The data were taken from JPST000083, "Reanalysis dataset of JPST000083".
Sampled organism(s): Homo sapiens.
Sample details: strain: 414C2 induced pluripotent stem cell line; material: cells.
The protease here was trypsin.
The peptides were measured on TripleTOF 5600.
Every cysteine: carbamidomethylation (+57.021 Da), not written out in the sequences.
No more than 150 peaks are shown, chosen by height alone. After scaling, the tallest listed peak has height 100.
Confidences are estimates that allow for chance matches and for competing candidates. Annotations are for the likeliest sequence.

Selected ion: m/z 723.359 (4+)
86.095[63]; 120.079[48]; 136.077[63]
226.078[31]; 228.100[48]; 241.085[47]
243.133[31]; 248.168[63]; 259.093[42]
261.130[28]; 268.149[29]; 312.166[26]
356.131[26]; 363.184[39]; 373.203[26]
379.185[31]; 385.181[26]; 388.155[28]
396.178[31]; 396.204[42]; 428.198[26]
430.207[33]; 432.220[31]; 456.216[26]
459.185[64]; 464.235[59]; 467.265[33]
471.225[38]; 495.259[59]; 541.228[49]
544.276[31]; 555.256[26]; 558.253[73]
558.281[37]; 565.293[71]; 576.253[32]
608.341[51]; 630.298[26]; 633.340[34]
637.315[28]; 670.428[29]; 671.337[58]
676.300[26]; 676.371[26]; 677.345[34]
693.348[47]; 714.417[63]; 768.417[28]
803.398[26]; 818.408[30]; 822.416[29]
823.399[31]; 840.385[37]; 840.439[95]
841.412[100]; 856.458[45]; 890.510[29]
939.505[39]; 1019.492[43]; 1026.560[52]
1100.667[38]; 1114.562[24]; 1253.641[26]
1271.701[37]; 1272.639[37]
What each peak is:
- 363.184: y3
- 464.235: y4
- 565.293: y5
- 693.348: y6
- 459.185: b4
- 558.253: b5
- 671.337: b6
- 1019.492: b9
- 822.416: y7-H2O
- 823.399: y7-NH3
- 541.228: b5-NH3
- 1114.562: b10-H2O
- 471.225: internal ENQV
- 86.095: L/I immonium
- 120.079: F immonium
- 136.077: Y immonium
Peptide matches:
  SENQVLGQYIENLMSASSVFQTTDTK - 0.90
Modified residues: none | Chemical formula: C123H196N32O46S | Calculated mass: 2889.3702 Da | Intensity explained: 30% | Cleavages seen: 8 of 25 | Protein match: Short coiled-coil protein (SCOC, Q9UIL1) | Taxon: Homo sapiens | Order not fixed by the main ion series: S1-Q4, G7-Y9, I10-F20, D24-K26